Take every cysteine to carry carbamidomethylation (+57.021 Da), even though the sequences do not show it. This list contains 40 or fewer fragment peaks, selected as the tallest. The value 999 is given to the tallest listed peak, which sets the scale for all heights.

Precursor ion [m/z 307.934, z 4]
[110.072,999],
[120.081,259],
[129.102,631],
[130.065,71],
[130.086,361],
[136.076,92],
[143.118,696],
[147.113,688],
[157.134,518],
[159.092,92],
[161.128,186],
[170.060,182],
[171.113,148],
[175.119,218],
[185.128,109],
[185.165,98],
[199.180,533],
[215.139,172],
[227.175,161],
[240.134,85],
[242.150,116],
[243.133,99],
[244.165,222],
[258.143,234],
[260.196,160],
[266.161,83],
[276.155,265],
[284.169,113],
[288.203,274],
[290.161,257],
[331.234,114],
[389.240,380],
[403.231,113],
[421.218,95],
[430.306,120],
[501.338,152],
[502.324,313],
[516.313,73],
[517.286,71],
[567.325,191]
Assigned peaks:
- 147.113: y1 +K
- 284.169: y2 +H
- 567.325: y5 +PSV
- 185.128: b2 +AI
- 242.150: b3 +G
- 129.102: y1-H2O
- 130.086: y1-NH3
- 266.161: y2-H2O
- 157.134: a2
- 421.218: int(HPSV)
- 110.072: imm(H)
Top hit: AIGLGIHPSVHK
Probability: 0.90
Modified residues: none; Theoretical neutral mass: 1227.7088 Da; Share of listed intensity explained: 40%; Cleavages seen: 5 of 11; Species: Neurospora crassa; Precursor neutral mass: 1227.707 Da; Residues whose order the peaks leave open: A1-I2, L4-H7, P8-V10

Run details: The material is from Neurospora crassa. Recorded for this sample: strain: FGSC 2489; genotype: wild type; medium: Vogel's salts, pre-grown on 2% sucrose; treatment: glucomannodextrins; dose: 2 mM; time: 2 minute. The peptides come from proteins digested with trypsin. For these measurements the instrument was Q Exactive.